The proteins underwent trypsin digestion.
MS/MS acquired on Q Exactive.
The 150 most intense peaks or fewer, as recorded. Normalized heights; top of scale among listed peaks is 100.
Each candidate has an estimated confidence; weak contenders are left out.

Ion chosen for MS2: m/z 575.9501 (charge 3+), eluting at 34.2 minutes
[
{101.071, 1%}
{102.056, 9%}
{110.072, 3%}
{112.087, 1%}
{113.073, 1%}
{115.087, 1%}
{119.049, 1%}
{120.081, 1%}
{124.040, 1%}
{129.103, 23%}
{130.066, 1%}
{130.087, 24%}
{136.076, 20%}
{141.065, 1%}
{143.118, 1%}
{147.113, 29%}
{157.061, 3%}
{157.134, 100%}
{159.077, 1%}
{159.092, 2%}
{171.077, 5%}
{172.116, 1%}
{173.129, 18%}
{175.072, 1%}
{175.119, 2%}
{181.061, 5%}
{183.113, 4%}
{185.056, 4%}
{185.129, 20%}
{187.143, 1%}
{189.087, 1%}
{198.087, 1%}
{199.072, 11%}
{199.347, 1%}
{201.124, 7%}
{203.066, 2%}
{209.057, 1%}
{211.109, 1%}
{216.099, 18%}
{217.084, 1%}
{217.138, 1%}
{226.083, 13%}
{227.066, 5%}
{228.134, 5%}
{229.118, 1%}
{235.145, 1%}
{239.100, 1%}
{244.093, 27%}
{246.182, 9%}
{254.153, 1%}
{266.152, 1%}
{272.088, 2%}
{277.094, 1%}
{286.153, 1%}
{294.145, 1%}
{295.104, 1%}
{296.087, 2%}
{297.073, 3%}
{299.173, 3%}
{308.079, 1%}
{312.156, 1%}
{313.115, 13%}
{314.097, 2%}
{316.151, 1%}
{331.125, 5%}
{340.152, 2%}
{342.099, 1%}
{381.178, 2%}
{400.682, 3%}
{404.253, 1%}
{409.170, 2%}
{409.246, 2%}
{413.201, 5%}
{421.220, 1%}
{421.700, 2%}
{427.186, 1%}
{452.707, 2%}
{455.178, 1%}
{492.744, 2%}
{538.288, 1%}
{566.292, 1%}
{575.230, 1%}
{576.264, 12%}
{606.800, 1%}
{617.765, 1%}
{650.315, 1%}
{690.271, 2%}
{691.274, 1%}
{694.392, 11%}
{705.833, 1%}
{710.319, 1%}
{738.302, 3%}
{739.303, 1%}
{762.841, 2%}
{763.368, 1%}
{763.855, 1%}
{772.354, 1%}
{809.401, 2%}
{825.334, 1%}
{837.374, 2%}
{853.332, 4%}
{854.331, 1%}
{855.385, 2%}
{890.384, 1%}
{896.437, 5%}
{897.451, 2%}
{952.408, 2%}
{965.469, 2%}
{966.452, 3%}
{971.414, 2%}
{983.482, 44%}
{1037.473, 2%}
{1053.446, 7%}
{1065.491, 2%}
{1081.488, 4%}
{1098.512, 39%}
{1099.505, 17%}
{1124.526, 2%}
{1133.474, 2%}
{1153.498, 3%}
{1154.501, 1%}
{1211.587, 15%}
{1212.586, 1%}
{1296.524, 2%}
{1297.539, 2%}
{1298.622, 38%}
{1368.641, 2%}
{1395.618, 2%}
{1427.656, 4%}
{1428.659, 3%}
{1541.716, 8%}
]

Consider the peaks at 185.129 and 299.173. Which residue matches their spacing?
Taking the difference yields 114.044, in agreement with asparagine (N), residue mass 114.043.

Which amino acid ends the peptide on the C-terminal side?
K, that is, lysine.

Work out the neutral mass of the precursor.
1724.828 Da, calculated as (m/z − 1.00728) × 3.

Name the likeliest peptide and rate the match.
* ALNESLDSSDREYVK | 0.99

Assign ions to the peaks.
immonium E: 102.056
immonium R-NH3: 112.087
y1-H2O: 129.103
y1-NH3: 130.087
immonium Y: 136.076
y1: 147.113
SS-H2O internal: 157.061
a2: 157.134
SL-CO internal: 173.129
SS internal: 175.072
SL-H2O internal: 183.113
DS-H2O internal: 185.056
b2: 185.129
ES-CO internal: 189.087
ES-H2O internal: 199.072
SL internal: 201.124
DS internal: 203.066
NE-CO internal: 216.099
ES internal: 217.084
NE-H2O internal: 226.083
LN internal: 228.134
LD internal: 229.118
NE internal: 244.093
y2: 246.182
RE internal: 286.153
b3: 299.173
NES-H2O internal: 313.115
SLD internal: 316.151
NES internal: 331.125
y3: 409.246
y4: 538.288
y5: 694.392
y12-NH3 2+: 705.833
y13-NH3 2+: 762.841
y7: 896.437
y8-H2O: 965.469
y8-NH3: 966.452
y8: 983.482
y9-NH3: 1081.488
y9: 1098.512
y10: 1211.587
y10 13C: 1212.586
y11: 1298.622
y12: 1427.656
y12 13C: 1428.659
y13: 1541.716

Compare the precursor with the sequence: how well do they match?
The deviation from the calculated m/z of 575.9478 is +3.9 ppm.

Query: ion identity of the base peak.
You are looking at a2 at m/z 157.134, which corresponds to the first 2 residues (AL), charge 1+, minus CO.